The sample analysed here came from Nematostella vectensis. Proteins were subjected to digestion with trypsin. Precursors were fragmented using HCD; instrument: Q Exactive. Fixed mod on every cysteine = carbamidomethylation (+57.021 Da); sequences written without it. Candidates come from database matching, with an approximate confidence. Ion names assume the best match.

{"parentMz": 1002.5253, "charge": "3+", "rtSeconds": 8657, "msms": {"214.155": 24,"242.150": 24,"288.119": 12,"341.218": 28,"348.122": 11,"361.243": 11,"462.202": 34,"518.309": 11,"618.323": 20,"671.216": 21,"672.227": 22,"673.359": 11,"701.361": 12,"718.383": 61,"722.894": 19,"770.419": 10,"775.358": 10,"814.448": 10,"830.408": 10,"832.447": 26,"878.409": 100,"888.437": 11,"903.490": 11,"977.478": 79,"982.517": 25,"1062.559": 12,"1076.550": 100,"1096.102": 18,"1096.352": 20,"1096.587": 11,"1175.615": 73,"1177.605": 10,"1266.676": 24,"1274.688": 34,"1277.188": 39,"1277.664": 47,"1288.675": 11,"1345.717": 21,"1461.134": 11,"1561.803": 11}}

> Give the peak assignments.
242.150 (int(LGA)), 288.119 (int(SEA)), 361.243 (y3), 618.323 (b5), 673.359 (y12^2), 701.361 (b6-H2O), 718.383 (y6), 814.448 (b7-H2O), 832.447 (b7), 878.409 (y7), 903.490 (b8), 977.478 (y8), 1076.550 (y9), 1175.615 (y10), 1274.688 (y11), 1288.675 (b13), 1345.717 (b14), 1561.803 (y14)

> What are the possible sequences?
1) LTQFQTLASGLGAGVSEAVVVVCPMETIK, probability 98%

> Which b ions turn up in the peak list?
b5, b7, b8, b13 and b14.

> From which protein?
Citrate transport protein (NEMVEDRAFT_v1g237474, A7SSE4), residues 134 to 162.

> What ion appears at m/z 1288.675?
m/z 1288.675 is due to b13, that is, the first 13 residues (LTQFQTLASGLGA), charge 1+.

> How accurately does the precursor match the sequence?
The m/z calculates to 1002.5277, so the error is -2.4 ppm.